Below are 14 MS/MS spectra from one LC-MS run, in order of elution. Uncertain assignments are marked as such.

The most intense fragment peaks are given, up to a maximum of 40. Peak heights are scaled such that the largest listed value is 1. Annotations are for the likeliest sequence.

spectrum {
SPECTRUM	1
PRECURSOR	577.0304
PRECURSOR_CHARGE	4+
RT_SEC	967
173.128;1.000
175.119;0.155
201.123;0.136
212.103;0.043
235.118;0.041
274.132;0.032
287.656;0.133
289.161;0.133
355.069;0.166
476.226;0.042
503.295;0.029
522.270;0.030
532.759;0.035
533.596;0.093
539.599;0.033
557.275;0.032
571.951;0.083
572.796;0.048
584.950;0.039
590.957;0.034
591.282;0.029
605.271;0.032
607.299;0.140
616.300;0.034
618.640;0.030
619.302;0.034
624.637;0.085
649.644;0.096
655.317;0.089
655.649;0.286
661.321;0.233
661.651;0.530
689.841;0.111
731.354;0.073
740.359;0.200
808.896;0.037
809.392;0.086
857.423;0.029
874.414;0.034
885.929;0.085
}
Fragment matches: y1 175.119; y2 289.161; y4 2+ 287.656; y12 3+ 476.226; b2 201.123; b10 2+ 557.275; b15 2+ 808.896; y7-NH3 874.414; y9-H2O 2+ 522.270; a2 173.128
Shortlist:
  TVQTGPH[Carbamidomethyl]TFSMGLTTDRENR (0.15)
  TVQTGPHTFSM[Carbamidomethyl]GLTTDRENR (0.05)
Same sequence; the site is what is uncertain.

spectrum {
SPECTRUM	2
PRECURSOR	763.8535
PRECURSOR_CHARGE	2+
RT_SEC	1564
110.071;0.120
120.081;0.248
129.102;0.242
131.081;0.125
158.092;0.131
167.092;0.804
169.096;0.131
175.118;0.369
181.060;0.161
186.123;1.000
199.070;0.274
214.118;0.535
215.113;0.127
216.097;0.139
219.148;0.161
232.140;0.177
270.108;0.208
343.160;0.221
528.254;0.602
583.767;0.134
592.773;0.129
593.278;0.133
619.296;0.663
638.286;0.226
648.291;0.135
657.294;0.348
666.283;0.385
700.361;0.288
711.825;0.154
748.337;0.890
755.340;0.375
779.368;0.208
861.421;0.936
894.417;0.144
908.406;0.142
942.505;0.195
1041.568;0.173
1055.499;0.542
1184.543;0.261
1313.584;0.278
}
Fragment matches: y1 175.118; y2 232.140; y6 619.296; y7 748.337; y8 861.421; y9 1055.499; y9 2+ 528.254; y10 1184.543; y10 2+ 592.773; y11 1313.584; y11 2+ 657.294; b2 214.118; b3 343.160; b5 666.283; b6 779.368; b7 908.406; b11 2+ 648.291; y1-NH3 158.092; y2-NH3 215.113; y10-H2O 2+ 583.767; a2 186.123; a5 638.286; parent-NH3 2+ 755.340; immonium H 110.071; y10 2+ iso1 593.278
Shortlist:
  NVEEH[Carbamidomethyl]LEGC[Carbamidomethyl]GLGR (0.90)
Formula: C61H99N21O23S; Bond coverage: 8 of 12; Protein: ABC transporter domain-containing protein (PHATRDRAFT_27838, B7G0T6); Location: 864-876

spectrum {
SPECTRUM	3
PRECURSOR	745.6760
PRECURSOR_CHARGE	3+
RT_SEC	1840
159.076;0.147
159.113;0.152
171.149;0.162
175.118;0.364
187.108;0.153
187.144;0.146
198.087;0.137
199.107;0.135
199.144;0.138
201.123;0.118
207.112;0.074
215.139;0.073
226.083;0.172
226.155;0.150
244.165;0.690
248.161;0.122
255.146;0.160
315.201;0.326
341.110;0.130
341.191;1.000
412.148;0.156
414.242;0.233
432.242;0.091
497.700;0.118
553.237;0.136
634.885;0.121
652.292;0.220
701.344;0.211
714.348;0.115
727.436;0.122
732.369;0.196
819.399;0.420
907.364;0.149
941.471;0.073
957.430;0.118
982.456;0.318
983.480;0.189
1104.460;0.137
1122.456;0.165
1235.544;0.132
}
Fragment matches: y2 244.165; y3 315.201; y7 732.369; y8 819.399; y9 982.456; y2-H2O 226.155; b2-NH3 226.083; b3-NH3 341.110; b4-NH3 412.148; b6-H2O 553.237; b10-NH3 2+ 497.700; internal SL 201.123
Shortlist:
  QNDAAAHTDSQLYSC[Carbamidomethyl]GSLAPK via the M+1 peak (0.90)
Formula: C92H144N28O35S; Bond coverage: 5 of 20; Protein: Uncharacterized protein (PHATRDRAFT_50441, B7GE47); Location: 553-573

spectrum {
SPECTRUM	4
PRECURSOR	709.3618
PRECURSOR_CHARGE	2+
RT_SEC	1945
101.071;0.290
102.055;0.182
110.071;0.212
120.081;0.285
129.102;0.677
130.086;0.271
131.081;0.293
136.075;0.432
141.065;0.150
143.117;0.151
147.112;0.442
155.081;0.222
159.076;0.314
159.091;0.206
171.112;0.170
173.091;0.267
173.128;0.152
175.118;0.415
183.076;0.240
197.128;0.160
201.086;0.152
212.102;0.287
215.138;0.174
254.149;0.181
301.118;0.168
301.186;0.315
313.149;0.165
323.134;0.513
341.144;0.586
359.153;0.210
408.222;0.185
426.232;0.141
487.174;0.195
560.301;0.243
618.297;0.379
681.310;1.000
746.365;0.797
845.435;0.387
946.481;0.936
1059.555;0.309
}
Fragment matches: y1 147.112; y4 560.301; y6 746.365; y7 845.435; y8 946.481; y9 1059.555; b2 201.086; b4 359.153; y1-H2O 129.102; y1-NH3 130.086; b2-H2O 183.076; b4-H2O 341.144; a1 102.055; a2 173.091; internal GENE[Carbamidomethyl] 487.174
Shortlist:
  EAGTITVGENE[Carbamidomethyl]IK (0.70)

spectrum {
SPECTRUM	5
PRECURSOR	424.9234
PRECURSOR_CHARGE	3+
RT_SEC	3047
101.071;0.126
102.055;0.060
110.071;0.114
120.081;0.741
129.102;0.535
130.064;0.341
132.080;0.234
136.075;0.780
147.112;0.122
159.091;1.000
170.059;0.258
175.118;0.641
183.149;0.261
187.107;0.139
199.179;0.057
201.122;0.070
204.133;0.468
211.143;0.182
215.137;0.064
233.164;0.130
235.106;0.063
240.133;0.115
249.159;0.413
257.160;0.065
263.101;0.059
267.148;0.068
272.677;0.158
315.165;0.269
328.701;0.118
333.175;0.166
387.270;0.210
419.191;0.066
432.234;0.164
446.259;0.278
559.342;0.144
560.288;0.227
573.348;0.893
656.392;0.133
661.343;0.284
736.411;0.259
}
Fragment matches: y1 147.112; y2 333.175; y3 446.259; y4 559.342; y5 656.392; y5 2+ 328.701; y1-H2O 129.102; y2-H2O 315.165; immonium F 120.081
Shortlist:
  LKDFLPLLE[Carbamidomethyl]K (0.65)
  LKDFLPLLEK[Carbamidomethyl] (0.10)
Same sequence; the site is what is uncertain.

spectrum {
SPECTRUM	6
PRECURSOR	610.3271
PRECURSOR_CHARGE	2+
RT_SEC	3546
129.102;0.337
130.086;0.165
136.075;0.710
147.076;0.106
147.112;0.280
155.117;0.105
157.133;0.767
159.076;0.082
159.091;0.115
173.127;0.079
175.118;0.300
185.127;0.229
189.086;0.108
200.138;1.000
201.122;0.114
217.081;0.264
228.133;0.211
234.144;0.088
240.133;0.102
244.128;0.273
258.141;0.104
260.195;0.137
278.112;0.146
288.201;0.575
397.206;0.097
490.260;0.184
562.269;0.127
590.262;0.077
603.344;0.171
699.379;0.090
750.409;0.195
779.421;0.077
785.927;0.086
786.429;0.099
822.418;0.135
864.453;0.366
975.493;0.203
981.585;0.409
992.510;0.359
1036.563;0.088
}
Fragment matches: y1 175.118; y2 288.201; y4 490.260; y5 603.344; y6 750.409; y7 864.453; y8 992.510; b2 228.133; y8-NH3 975.493; a2 200.138
Shortlist:
  [Carbamidomethyl]-GLQNFISDLR (0.65)

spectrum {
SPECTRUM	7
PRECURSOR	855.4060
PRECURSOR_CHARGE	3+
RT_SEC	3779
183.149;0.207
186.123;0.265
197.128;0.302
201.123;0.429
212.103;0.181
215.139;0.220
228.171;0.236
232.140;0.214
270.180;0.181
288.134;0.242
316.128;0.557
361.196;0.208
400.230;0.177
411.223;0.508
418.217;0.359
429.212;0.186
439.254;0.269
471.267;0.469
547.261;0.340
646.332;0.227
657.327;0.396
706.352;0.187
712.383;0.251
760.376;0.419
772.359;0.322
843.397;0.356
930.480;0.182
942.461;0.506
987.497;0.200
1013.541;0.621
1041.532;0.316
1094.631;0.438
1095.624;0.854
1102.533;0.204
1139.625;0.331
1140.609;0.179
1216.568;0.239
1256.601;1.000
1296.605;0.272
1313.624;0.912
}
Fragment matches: none
Shortlist: no confident match

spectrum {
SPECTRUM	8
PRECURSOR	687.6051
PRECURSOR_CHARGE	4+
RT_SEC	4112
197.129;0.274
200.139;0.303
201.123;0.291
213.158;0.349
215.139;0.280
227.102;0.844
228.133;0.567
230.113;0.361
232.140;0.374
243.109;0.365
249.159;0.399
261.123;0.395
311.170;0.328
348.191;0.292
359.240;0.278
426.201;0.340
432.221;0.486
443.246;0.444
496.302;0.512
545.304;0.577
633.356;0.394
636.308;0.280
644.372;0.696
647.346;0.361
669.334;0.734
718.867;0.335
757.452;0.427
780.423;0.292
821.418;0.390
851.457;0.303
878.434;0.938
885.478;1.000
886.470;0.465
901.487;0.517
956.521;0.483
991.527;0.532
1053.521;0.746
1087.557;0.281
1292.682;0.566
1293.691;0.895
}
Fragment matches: y3 359.240; y4 496.302; y5 633.356; y6 780.423; y7 851.457; y9 1053.521; y12 2+ 669.334; y13 2+ 718.867
Shortlist:
  VAYLALASYETQVGNISDAFHHALR via the M+1 peak (0.90)
Formula: C124H188N34O37; Bond coverage: 8 of 24; Protein: COP9 signalosome complex subunit 1 (PTTT1_LOCUS18607, A0A8J9TK59); Location: 153-177

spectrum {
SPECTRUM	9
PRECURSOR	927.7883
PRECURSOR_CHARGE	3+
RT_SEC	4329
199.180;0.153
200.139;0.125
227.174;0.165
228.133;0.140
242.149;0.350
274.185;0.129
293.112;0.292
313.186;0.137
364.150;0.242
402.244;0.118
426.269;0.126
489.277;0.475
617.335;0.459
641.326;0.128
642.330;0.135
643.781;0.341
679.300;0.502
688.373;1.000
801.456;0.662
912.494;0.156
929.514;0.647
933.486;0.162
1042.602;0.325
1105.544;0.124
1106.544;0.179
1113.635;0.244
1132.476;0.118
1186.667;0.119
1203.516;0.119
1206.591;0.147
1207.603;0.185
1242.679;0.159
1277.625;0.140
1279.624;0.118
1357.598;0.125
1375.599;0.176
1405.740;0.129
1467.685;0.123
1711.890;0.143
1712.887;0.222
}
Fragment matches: y2 274.185; y3 402.244; y4 489.277; y5 617.335; y6 688.373; y7 801.456; y8 929.514; y9 1042.602; y10 1113.635; y11 1242.679; y12 1405.740; b2 227.174; b4 426.269; b10 1132.476; b11 1203.516; b13 1375.599; y8-NH3 912.494; b13-H2O 1357.598; a2 199.180; internal QV-CO 200.139; internal QV 228.133; internal LQ 242.149; internal YE 293.112; internal LAQ 313.186; internal AYE 364.150
Shortlist:
  ILAQEADM[Oxidation]DEATAYEALQLAQSQVR via the M+1 peak (0.99)
Formula: C117H190N32O44S; Bond coverage: 15 of 24; Protein: Uncharacterized protein (PHATRDRAFT_44343, B7FTS5); Location: 31-55

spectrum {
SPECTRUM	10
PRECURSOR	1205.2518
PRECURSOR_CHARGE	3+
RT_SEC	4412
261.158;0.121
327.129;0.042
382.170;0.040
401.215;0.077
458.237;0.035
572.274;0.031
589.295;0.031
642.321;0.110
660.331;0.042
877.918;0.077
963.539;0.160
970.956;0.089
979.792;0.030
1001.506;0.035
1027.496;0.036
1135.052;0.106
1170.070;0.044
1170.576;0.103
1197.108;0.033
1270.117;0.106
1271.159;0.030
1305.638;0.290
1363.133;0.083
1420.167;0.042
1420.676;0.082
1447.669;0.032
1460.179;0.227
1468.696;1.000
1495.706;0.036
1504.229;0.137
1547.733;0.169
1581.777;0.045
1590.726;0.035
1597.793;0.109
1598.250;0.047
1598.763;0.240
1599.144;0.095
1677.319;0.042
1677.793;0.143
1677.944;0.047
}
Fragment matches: y7 963.539; y14 2+ 877.918; y16 2+ 970.956; y17 2+ 1027.496; y20 2+ 1170.070; y22 2+ 1270.117; y23 2+ 1305.638; y24 2+ 1363.133; y25 2+ 1420.167; y27 2+ 1504.229; y28 2+ 1547.733; y29 2+ 1598.250; y31 2+ 1677.319; b2 261.158; b15 1447.669; b28 2+ 1468.696; y21-NH3 2+ 1197.108; y27-NH3 2+ 1495.706; b4-H2O 401.215; b6-H2O 589.295; b7-H2O 660.331; b28-NH3 2+ 1460.179; internal PND 327.129; y20 2+ iso1 1170.576; y25 2+ iso1 1420.676
Shortlist:
  FLGTTSAPNDAEAATLLGEAFNSQEDRELYINR (0.40)

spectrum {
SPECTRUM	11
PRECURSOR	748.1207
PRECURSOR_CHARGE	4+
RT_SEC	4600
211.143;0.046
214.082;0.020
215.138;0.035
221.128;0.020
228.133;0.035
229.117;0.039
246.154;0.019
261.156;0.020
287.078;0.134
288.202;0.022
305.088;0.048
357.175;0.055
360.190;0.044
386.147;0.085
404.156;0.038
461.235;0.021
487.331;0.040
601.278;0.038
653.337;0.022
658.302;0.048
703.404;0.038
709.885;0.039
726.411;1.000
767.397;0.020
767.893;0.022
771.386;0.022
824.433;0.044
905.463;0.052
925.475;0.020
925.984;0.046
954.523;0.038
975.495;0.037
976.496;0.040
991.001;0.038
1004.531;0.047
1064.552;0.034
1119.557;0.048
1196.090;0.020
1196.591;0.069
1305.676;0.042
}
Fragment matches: y2 246.154; y4 487.331; y6 703.404; y8 905.463; y9 1004.531; y10 1119.557; y17 2+ 925.475; b2 305.088; b3 404.156; b2-H2O 287.078; b3-H2O 386.147; internal PVY 360.190; internal PVYT 461.235
Shortlist:
  [Carbamidomethyl]-C[Carbamidomethyl]SVPVYTFEGFLDLGKDVSDTDLKAR (0.40)

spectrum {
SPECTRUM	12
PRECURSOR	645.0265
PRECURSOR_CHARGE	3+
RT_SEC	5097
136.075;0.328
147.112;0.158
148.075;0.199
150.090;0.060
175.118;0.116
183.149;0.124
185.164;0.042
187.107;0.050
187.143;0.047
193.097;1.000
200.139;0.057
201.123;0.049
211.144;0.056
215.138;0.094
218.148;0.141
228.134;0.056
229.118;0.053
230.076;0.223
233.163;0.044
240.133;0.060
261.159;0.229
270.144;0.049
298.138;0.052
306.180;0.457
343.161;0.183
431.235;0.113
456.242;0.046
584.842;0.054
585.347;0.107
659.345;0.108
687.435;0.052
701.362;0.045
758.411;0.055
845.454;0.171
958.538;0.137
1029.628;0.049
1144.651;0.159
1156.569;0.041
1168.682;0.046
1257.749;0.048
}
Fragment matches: y1 147.112; y2 218.148; y6 687.435; y9 1029.628; y10 1144.651; y11 1257.749; y2-H2O 200.139; y2-NH3 201.123; a1 193.097; a2 306.180; internal TI-CO 187.143; internal TI 215.138; internal NL 228.134; internal ID 229.118; internal DN 230.076; internal IDN 343.161; internal IDNL 456.242; immonium Y 136.075
Shortlist:
  [Carbamidomethyl]-YIDNLLDTIQKDLLAK (0.35)

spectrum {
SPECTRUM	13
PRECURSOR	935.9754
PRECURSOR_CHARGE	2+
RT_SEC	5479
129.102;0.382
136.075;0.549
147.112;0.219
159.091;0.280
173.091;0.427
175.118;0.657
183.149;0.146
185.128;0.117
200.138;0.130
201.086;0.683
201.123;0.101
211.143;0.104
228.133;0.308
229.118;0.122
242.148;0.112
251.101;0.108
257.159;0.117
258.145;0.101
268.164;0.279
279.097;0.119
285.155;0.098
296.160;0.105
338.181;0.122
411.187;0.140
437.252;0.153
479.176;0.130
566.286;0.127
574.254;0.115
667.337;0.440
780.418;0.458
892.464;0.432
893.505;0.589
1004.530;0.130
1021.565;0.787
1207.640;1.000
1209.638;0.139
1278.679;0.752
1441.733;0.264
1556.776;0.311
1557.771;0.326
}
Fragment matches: y1 175.118; y2 338.181; y3 437.252; y4 566.286; y5 667.337; y6 780.418; y7 893.505; y8 1021.565; y9 1207.640; y10 1278.679; y11 1441.733; y12 1556.776; b2 201.086; y8-NH3 1004.530; b3-H2O 296.160; b4-H2O 411.187; b5-H2O 574.254; a2 173.091; internal AI 185.128; internal ID-CO 201.123; internal ID 229.118; internal QL 242.148; internal DY-CO 251.101; internal DY 279.097; immonium Y 136.075; immonium W 159.091; y12 iso1 1557.771
Shortlist:
  EAIDYAWQLLTEVYR via the M+1 peak (0.99)
Formula: C87H128N20O26; Bond coverage: 13 of 14; Protein: Alanine--tRNA ligase (PHATRDRAFT_15186, B7G7J0); Location: 118-132

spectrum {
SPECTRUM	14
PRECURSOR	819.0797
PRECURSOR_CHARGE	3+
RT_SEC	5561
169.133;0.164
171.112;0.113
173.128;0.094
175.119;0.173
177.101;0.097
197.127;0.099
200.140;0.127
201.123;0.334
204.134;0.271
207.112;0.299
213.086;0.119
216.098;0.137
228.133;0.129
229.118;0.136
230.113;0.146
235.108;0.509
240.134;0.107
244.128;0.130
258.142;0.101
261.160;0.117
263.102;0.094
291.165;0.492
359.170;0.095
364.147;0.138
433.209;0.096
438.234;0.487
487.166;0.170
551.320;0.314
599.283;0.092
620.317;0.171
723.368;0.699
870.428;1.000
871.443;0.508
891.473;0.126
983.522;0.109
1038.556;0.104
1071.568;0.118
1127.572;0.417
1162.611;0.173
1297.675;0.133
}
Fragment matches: y2 204.134; y3 291.165; y4 438.234; y5 551.320; y7 723.368; y8 870.428; y9 983.522; y11 1127.572; y13 1297.675; b2 235.108; a2 207.112; internal GL 171.112; internal SL-CO 173.128; internal SL 201.123; internal SQ 216.098; internal GLG 228.133; internal DL 229.118; internal QT 230.113; internal LGS-H2O 240.134; internal TAA 244.128; internal LGS 258.142; internal LF 261.160; internal LFGD 433.209
Shortlist:
  YAYSLTSQTAAGLGSLFGDLFSGK via the M+1 peak (0.90)
Formula: C112H168N26O36; Bond coverage: 10 of 23; Protein: Peptidase M50 domain-containing protein (PTTT1_LOCUS22573, A0A8J9S6T3); Location: 150-173

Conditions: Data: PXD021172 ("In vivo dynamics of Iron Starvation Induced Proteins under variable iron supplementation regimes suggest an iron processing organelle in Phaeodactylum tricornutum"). organism=Phaeodactylum tricornutum. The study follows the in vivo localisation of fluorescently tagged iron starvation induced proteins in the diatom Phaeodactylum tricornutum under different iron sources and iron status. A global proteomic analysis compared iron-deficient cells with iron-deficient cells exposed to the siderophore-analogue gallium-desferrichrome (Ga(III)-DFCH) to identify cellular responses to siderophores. Conditions of this sample: material: cells. Enzyme: trypsin. Source instrument: Q Exactive Plus.